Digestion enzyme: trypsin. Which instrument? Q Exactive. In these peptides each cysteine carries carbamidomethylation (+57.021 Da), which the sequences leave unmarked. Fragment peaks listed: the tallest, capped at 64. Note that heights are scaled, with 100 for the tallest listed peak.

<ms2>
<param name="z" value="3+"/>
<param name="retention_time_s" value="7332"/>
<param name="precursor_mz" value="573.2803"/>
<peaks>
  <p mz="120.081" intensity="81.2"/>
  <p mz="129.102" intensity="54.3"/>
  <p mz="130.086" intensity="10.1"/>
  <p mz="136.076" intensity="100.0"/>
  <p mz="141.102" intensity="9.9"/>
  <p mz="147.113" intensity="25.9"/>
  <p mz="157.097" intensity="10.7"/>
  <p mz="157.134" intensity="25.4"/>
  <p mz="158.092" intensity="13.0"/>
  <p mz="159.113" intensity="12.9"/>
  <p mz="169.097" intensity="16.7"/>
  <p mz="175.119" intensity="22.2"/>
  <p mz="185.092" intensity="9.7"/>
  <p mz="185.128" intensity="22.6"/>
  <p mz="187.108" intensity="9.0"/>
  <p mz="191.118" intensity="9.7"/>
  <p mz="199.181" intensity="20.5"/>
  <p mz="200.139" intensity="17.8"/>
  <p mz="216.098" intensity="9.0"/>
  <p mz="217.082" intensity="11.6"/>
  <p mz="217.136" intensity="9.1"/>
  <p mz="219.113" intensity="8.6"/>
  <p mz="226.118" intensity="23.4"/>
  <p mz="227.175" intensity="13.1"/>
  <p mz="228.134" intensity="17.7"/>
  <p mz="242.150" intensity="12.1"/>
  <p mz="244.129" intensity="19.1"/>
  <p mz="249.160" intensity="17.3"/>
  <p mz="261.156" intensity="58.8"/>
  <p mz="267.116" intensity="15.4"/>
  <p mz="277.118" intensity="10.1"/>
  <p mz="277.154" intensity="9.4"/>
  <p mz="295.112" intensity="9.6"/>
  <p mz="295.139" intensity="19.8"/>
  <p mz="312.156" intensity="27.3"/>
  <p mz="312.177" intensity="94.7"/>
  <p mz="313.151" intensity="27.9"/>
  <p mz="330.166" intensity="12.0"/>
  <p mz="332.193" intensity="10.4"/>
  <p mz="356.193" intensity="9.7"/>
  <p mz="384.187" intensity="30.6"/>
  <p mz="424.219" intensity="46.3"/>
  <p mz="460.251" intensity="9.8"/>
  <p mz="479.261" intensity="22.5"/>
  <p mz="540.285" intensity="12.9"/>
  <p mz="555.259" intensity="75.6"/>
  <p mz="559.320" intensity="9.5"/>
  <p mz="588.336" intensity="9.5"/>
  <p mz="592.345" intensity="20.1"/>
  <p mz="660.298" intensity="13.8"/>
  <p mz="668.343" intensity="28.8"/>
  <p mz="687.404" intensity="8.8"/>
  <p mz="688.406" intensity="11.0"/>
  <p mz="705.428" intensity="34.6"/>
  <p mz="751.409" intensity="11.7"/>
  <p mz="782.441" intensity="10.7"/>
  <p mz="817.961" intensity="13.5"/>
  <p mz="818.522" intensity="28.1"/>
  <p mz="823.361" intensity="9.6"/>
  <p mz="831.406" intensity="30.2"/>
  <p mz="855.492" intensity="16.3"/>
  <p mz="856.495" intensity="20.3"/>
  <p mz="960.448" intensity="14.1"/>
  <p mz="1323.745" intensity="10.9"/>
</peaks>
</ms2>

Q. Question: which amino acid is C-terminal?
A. K, lysine.

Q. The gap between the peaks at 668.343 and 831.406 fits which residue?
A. They sit 163.063 apart, and that matches tyrosine (Y) (residue mass 163.063).

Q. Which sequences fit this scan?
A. {"GGLPSQAFEYIMYNK": "very strong"}

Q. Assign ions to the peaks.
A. imm. Y at 136.08, imm. F at 120.08, y4 at 555.26, y2 at 261.16, y1-H2O at 129.10, y3 at 424.22, int(PSQA) at 384.19, y6 at 831.41, y5 at 668.34, int(PSQ) at 313.15, y1 at 147.11, int(PSQ-H2O) at 295.14, y2-NH3 at 244.13, a3 at 200.14, b3 at 228.13, y7 at 960.45, int(PSQAFE) at 660.30, y1-NH3 at 130.09

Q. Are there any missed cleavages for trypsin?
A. There are none.

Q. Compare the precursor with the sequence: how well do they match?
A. Since the calculated m/z is 573.2800, the error works out to +0.5 ppm.

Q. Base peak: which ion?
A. For m/z 136.076, the assignment is imm. Y: the immonium ion of tyrosine.